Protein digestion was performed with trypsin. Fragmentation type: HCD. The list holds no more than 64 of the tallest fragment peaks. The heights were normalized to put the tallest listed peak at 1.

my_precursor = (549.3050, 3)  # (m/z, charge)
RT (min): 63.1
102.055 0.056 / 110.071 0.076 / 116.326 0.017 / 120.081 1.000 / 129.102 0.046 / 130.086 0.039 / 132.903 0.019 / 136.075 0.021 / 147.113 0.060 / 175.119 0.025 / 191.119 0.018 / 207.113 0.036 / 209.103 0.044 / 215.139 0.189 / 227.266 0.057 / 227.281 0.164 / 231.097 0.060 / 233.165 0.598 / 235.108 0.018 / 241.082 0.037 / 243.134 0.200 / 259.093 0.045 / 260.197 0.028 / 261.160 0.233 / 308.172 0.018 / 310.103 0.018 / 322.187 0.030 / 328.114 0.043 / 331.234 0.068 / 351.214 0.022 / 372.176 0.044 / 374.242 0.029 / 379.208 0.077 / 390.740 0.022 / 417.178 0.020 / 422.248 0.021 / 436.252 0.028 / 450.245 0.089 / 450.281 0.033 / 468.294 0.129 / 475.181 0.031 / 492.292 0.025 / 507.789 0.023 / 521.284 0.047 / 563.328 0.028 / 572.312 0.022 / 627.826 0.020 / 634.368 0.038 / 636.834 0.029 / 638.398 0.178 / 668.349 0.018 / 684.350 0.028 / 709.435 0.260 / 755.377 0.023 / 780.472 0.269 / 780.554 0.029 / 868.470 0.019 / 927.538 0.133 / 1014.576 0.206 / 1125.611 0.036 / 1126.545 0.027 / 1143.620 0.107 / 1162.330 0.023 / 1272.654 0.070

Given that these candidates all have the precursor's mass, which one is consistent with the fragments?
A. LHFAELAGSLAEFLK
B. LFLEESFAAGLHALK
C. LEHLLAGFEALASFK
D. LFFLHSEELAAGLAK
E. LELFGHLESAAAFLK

LFLEESFAAGLHALK, listed as B. b and y ions matched: 2 for A, 17 for B, 2 for C, 4 for D and 5 for E.

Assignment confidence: firm, 99%
Matched peaks: 102.06 (imm E); 110.07 (imm H); 120.08 (imm F); 129.10 (y1-18); 130.09 (y1-17); 147.11 (y1); 207.11 (SF-28 internal); 209.10 (HA internal); 215.14 (LE-28 internal); 231.10 (EE-28 internal); 233.17 (a2); 235.11 (SF internal); 241.08 (EE-18 internal); 243.13 (LE internal); 259.09 (EE internal); 260.20 (y2); 261.16 (b2); 308.17 (GLH internal); 322.19 (LHA internal); 331.23 (y3); 372.18 (LEE internal); 374.24 (b3); 379.21 (AGLH internal); 390.74 (y8^2); 450.28 (y4-18); 468.29 (y4); 507.79 (y10^2); 572.31 (y11^2); 627.83 (y12-18^2); 636.83 (y12^2); 638.40 (y6); 709.44 (y7); 780.47 (y8); 927.54 (y9); 1014.58 (y10); 1125.61 (y11-18); 1143.62 (y11); 1272.65 (y12)